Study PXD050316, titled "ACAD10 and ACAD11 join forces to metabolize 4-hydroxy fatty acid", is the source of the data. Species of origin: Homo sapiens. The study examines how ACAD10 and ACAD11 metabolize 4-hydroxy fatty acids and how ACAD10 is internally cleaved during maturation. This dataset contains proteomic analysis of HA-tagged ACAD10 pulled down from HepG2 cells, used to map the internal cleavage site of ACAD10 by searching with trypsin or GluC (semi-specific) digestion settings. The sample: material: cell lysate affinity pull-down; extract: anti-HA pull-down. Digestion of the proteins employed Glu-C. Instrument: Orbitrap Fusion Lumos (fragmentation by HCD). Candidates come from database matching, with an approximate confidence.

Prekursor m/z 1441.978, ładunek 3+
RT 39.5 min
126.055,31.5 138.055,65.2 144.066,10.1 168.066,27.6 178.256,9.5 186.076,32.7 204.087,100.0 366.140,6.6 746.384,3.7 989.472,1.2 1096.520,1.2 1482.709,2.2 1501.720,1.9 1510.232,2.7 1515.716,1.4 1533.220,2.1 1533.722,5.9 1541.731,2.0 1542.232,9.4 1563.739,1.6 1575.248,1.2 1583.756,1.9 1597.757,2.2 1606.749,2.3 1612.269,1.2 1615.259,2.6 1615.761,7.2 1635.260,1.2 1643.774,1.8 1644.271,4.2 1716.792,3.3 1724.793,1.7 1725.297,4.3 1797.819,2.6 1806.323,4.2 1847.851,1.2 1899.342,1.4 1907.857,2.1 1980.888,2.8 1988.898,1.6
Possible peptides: no confident match
Measured neutral mass: 4322.912 Da